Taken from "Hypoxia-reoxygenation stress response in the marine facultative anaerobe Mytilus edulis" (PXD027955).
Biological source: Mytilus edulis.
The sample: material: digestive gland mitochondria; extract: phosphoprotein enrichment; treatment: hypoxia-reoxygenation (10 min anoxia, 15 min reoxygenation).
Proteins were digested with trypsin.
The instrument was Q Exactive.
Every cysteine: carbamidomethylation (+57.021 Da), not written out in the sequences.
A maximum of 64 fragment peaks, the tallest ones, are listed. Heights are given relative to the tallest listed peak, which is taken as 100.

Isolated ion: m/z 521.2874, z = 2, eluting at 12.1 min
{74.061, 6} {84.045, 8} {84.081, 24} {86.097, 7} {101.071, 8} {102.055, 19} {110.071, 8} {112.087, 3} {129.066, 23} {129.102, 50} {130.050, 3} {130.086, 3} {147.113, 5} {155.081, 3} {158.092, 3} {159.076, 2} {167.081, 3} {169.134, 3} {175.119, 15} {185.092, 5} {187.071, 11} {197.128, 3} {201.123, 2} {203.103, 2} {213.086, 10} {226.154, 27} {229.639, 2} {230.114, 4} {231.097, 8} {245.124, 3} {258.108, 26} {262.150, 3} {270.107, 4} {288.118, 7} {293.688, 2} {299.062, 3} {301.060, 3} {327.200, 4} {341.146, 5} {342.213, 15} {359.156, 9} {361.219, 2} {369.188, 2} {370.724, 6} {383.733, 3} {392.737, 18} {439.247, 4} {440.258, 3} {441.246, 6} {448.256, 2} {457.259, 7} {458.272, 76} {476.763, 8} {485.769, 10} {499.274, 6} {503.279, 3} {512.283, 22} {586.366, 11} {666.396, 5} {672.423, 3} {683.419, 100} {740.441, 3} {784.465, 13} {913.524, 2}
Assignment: AGETPKPVSR, 99%
PTMs: none
Elemental formula: C44H76N14O15
Theoretical neutral mass: 1040.5615 Da
Error: -1.2 ppm
Share of listed intensity explained: 81%
Backbone bonds with an ion: 9 of 9
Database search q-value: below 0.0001
Precursor neutral mass: 1040.560 Da
Stretches of unproven order: none
Fragment matches:
imm T: 74.061
imm E-H2O: 84.045
imm K-NH3: 84.081
a2: 101.071
imm E: 102.055
imm R-NH3: 112.087
b2: 129.066
y1-NH3: 158.092
internal-GE-CO: 159.076
internal-PV-CO: 169.134
y1: 175.119
internal-GE: 187.071
internal-PV: 197.128
internal-ET-CO: 203.103
internal-ET-H2O: 213.086
internal-PK: 226.154
a3: 230.114
internal-ET: 231.097
y2-NH3: 245.124
b3: 258.108
y2: 262.150
internal-GET-H2O: 270.107
internal-GET: 288.118
y5^2+: 293.688
internal-TPK: 327.200
b4-H2O: 341.146
y6^2+: 342.213
b4: 359.156
y3: 361.219
y7-H2O^2+: 383.733
y7^2+: 392.737
y4-H2O: 440.258
y4-NH3: 441.246
y8-H2O^2+: 448.256
y8^2+: 457.259
y4: 458.272
y9-H2O^2+: 476.763
y9^2+: 485.769
p-H2O^2+: 512.283
y5: 586.366
y6-NH3: 666.396
y6: 683.419
y7: 784.465